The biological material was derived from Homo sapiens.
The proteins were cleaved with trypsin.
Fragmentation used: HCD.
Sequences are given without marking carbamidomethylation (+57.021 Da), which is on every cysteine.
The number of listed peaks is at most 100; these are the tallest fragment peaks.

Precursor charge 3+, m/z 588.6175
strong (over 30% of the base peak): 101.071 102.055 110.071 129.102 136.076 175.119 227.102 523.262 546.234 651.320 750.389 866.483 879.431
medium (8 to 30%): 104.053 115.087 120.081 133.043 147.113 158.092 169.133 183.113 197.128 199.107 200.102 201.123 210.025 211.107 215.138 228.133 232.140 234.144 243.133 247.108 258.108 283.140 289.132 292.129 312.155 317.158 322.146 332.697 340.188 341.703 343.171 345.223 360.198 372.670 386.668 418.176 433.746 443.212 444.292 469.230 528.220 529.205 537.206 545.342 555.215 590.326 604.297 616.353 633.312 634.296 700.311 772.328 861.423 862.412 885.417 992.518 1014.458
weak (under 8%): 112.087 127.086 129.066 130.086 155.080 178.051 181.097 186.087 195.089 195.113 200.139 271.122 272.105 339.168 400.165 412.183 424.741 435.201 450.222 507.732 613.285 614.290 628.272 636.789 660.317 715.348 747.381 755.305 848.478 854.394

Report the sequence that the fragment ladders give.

The neutral mass is 1762.831 Da for the 3+ precursor at m/z 588.6175.

y series, reading in from the C-terminus, initial value water plus a proton (19.018):
y1 175.119: +156.101 = R
y2 232.140: +57.021 = G
y3 360.198: +128.058 = Q
y4 523.262: +163.064 = Y
y5 651.320: +128.058 = Q
y6 750.389: +99.069 = V
y7 879.431: +129.042 = E
y8 992.518: +113.087 = L/I
Last y ion to MH+: 771.32 = residues left unassigned

b series read N-terminus first; origin at a proton (1.007):
b2 289.132: +288.125 = possibly C(+57.02) + K
b3 418.176: +129.044 = E
b4 546.234: +128.058 = Q
b6 772.328: +226.094 = possibly E + P
b7 885.417: +113.089 = L/I
b8 1014.458: +129.041 = E

What the steps support is [288.125]EQ[226.094]LEVQYQGR; they leave the rest open. Mass does not tell L from I, so L stands for either.

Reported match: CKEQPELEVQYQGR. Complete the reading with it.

Gap 288.125 -> C[+57.0215]K (288.126)
Gap 226.094 -> PE (226.095)
Whole peptide: calculated 1762.831 Da, measured 1762.831.

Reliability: near certain, 99%
Ion assignments: imm. Q 101.071; imm. E 102.055; imm. R-NH3 112.087; a1 133.043; imm. Y 136.076; y1-NH3 158.092; y1 175.119; internal QG 186.087; internal PE-CO 199.107; internal VQ-CO 200.139; internal EL-CO 215.138; internal PE 227.102; internal VQ 228.133; y2 232.140; internal EL 243.133; internal EQ 258.108; b2-H2O 271.122; b2-NH3 272.105; b2 289.132; internal QY 292.129; b5^2 322.146; internal PEL 340.188; y3-NH3 343.171; y3 360.198; b6^2 386.668; b3-H2O 400.165; b3 418.176; b7^2 443.212; internal PELE 469.230; b8^2 507.732; y4 523.262; b4-H2O 528.220; b4-NH3 529.205; b4 546.234; y5-NH3 634.296; y5 651.320; y6 750.389; b6-NH3 755.305; b6 772.328; y7-H2O 861.423; y7-NH3 862.412; y7 879.431; b7 885.417; y8 992.518; b8 1014.458